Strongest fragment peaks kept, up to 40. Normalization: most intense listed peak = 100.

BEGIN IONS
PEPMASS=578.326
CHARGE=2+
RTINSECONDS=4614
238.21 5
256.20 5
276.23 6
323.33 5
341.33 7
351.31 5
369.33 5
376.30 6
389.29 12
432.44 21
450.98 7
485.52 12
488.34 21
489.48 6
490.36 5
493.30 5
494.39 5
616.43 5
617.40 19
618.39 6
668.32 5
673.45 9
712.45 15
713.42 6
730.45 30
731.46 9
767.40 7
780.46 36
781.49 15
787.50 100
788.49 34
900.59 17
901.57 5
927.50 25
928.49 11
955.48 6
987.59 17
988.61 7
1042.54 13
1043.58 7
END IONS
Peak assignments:
m/z 238.21: b3-H2O
m/z 256.20: b3
m/z 341.33: a4
m/z 351.31: b4-H2O
m/z 369.33: b4
m/z 450.98: y9 2+
m/z 485.52: y10-H2O 2+
m/z 488.34: y4
m/z 489.48: y4 isotope
m/z 494.39: y10 2+
m/z 616.43: y5
m/z 668.32: b8
m/z 673.45: y6
m/z 712.45: y7-H2O
m/z 730.45: y7
m/z 731.46: y7 isotope
m/z 787.50: y8
m/z 788.49: y8 isotope
m/z 900.59: y9
m/z 901.57: y9 isotope
m/z 987.59: y10
m/z 988.61: y10 isotope
Top candidate: APSIGGGQSLIR
Reliability: secure, 99%
Not ruled out: none
Mods: none
Calculated monoisotopic mass: 1154.6408 Da
Bond coverage: 7 of 11
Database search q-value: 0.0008
Protein: Uncharacterized protein (B9G79_08125, A0A1Z3N7T7)
Organism: Bdellovibrio bacteriovorus

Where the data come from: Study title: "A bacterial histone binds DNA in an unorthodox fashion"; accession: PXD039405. Sample details: organism: Bdellovibrio bacteriovorus; material: cells; extract: sucrose gradient top fraction (soluble cytosolic proteins); method: LTQ Orbitrap Velos, CID, 120 min stepped gradient. The peptides result from digestion with trypsin. Fragmented by CID. The fragment scans are low resolution (about ±0.5 m/z).